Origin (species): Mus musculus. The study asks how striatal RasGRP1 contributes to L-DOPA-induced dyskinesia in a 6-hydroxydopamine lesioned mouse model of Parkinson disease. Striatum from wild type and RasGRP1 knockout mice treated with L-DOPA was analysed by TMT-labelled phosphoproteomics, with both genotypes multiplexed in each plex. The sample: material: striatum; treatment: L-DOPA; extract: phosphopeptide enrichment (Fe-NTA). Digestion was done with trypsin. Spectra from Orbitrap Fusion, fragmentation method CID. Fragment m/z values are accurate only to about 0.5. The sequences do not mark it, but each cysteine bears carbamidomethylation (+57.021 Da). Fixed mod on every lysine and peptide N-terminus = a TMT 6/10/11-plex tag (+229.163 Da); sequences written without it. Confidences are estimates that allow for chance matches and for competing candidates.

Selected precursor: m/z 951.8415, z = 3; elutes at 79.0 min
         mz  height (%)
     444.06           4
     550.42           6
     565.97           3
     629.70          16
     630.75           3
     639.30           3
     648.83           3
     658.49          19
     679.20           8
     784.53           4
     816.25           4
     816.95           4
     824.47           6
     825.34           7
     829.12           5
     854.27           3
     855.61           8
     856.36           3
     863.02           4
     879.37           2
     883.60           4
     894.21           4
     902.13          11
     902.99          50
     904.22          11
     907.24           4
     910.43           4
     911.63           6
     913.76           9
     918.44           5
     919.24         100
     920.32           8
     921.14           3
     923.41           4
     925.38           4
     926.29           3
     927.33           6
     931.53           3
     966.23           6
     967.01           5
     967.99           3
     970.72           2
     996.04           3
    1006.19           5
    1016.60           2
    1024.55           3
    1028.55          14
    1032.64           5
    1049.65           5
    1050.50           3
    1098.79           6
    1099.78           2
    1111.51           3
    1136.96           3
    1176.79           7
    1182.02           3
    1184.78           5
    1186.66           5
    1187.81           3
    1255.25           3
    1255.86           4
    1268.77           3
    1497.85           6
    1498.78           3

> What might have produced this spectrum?
1. AKPS[+79.9663]PEHAPTISAPDASGPQK	firm

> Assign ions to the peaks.
629.70: b(8)-98(2+)
658.49: y(4) or b(2)
829.12: b(12)-98(2+)
913.76: b(13)(2+)
919.24: precursor-98(3+)
931.53: y(7)
970.72: b(15)-98(2+)
1006.19: b(16)-98(2+)
1028.55: y(8)
1186.66: y(10)
1497.85: y(13)
1498.78: y(13)+i

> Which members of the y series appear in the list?
y7, y8, y10 and y13.

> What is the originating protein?
Peroxisomal biogenesis factor 19 (Pex19, Q8VCI5), residues 32 to 52.

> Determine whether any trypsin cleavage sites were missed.
No, none.

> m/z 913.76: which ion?
The ion b(13)(2+) accounts for m/z 913.76: the first 13 residues (AKPSPEHAPTISA), charge 2+.